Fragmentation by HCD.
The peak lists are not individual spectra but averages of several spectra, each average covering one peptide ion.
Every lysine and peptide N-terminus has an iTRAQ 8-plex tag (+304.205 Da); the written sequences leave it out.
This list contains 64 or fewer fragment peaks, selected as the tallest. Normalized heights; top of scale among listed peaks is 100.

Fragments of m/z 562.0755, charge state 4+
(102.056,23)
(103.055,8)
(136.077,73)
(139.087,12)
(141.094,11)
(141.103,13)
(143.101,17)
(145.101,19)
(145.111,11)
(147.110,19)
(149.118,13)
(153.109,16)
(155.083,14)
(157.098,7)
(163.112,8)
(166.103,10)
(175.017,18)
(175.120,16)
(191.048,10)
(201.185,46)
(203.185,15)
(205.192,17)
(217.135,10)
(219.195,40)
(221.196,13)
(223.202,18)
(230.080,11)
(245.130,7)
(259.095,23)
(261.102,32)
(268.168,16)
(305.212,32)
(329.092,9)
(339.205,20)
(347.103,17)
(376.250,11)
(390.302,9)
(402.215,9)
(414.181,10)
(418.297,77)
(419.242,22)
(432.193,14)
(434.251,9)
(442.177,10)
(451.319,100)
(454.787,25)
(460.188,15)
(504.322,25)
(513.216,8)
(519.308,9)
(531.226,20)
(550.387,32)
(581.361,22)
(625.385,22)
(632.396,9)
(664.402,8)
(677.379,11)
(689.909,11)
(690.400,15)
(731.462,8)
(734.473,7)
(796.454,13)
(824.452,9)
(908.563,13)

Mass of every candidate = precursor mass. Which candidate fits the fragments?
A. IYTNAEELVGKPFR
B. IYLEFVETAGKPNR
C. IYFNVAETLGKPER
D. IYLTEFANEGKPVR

Chosen: A (IYTNAEELVGKPFR). Matches (b and y ions) = 10 for A, 3 for B, 3 for C and 3 for D.

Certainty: 99%
Matched peaks: 418.297 -> b1 | 136.077 -> imm(Y) | 305.212 -> intact tag | 504.322 -> y6^2 | 454.787 -> y5^2 | 102.056 -> imm(E) | 581.361 -> b2 | 419.242 -> y3 | 625.385 -> y8^2 | 175.120 -> y1 | 690.400 -> y9^2+i | 796.454 -> b4 | 908.563 -> y5 | 689.909 -> y9^2 | 824.452 -> y12-NH3^2 | 402.215 -> y3-NH3 | 390.302 -> a1 | 664.402 -> b3-H2O